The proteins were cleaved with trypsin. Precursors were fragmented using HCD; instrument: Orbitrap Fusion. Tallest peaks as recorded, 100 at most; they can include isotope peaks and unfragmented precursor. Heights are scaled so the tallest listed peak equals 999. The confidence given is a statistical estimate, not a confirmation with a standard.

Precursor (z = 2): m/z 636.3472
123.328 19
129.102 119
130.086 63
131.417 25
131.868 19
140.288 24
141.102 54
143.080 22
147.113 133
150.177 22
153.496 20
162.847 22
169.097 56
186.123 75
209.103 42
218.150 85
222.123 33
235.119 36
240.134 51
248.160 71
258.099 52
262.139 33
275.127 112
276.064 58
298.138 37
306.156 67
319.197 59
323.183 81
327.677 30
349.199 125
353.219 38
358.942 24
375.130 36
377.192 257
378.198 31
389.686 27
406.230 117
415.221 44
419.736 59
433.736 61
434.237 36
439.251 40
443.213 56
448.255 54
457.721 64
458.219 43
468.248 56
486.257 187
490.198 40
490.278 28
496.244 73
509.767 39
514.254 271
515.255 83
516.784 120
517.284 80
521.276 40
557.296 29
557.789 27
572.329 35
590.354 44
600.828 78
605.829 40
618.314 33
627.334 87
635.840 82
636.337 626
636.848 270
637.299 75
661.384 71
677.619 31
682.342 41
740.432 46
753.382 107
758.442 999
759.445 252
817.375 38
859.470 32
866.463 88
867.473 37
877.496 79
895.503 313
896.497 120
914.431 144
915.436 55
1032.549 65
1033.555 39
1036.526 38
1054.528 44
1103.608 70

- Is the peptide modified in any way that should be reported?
  No, none.

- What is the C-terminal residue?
  Lysine, K.

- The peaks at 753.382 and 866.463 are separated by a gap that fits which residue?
  The gap amounts to 113.081; the matching residue is leucine or isoleucine (L/I) at residue mass 113.084.

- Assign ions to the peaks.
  [(147.113, "y1+ +K"), (218.150, "y2+ +A"), (319.197, "y3+ +T"), (406.230, "y4+ +S"), (590.354, "y6+ +AI"), (661.384, "y7+ +A"), (758.442, "y8+ +P"), (895.503, "y9+ +H"), (448.255, "y9++"), (1032.549, "y10+ +H"), (516.784, "y10++"), (1103.608, "y11+ +A"), (600.828, "y12++ +P"), (169.097, "b2+ +AP"), (240.134, "b3+ +A"), (377.192, "b4+ +H"), (514.254, "b5+ +H"), (306.156, "b6++ +P"), (682.342, "b7+ +A"), (753.382, "b8+ +A"), (866.463, "b9+ +I"), (433.736, "b9++"), (1054.528, "b11+ +ST"), (129.102, "y1-H2O+"), (130.086, "y1-NH3+"), (740.432, "y8-H2O+"), (877.496, "y9-H2O+"), (439.251, "y9-H2O++"), (222.123, "b3-H2O+"), (496.244, "b5-H2O+"), (468.248, "b10-H2O++"), (1036.526, "b11-H2O+"), (141.102, "a2+"), (349.199, "a4+"), (486.257, "a5+"), (627.334, "p-H2O++"), (143.080, "int AA"), (209.103, "int AH"), (235.119, "int HP"), (275.127, "int HH"), (353.219, "int PAAI"), (443.213, "int PAHH"), (378.198, "b4+ 13C"), (434.237, "b9++ 13C"), (515.255, "b5+ 13C"), (517.284, "y10++ 13C"), (759.445, "y8+ 13C"), (867.473, "b9+ 13C"), (1033.555, "y10+ 13C")]

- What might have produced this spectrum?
  APAHHPAAISTAK - firm, 99%

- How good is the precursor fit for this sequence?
  Theoretical m/z 636.3464; mass error +1.3 ppm.

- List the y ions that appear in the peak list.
  y1, y2, y3, y4, y6, y7, y8, y9, y10, y11 and y12.

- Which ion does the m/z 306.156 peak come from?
  m/z 306.156 is labelled b6++, which refers to the first 6 residues (APAHHP), charge 2+.